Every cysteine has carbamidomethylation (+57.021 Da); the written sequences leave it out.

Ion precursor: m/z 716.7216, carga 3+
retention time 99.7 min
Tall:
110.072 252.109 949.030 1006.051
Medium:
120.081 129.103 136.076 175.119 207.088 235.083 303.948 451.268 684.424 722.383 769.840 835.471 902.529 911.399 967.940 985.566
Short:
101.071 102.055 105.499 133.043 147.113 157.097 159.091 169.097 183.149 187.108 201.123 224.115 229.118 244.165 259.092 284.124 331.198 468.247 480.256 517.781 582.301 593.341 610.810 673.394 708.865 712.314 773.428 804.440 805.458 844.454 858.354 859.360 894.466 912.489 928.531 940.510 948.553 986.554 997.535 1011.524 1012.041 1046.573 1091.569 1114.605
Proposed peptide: HNPSRPVFVEGPFPLWLR
Probability correct: 90%
Other possibilities: none
Modifications: none; Chemical formula: C103H150N28O23; Calculated mass: 2147.1429 Da; Protein: Evolutionarily conserved signaling intermediate in Toll pathway, mitochondrial (Ecsit, Q9QZH6); Protein's organism: Mus musculus; Precursor neutral mass: 2147.143 Da; Order not fixed by the main ion series: P3-F8, P12-F13, P14-L17
Marked peaks:
y1 175.119
y5 684.424
y8 985.566
y9 1114.605
y16^2+ 949.030
y17^2+ 1006.051
b2 252.109
b8^2+ 468.247
b9^2+ 517.781
b10^2+ 582.301
b11^2+ 610.810
y16-17^2+ 940.510
y17-17^2+ 997.535
b2-17 235.083
a2 224.115
internal-VE-28 201.123
internal-VE 229.118
internal-EGP 284.124
imm. E 102.055
imm. H 110.072
imm. F 120.081
imm. W 159.091
Likely interfering peptide: EAIKGAGTDEACLIEIFASR, charge 3, m/z 717.70; its peaks: y4 480.256, y5 593.341, y6 722.383, y7 835.471, y8 948.553

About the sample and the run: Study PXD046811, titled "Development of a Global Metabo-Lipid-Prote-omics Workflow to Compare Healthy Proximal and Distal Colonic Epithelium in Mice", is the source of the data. Sample from Mus musculus. The digestion used trypsin. Fragmentation: HCD; instrument: Q Exactive HF-X.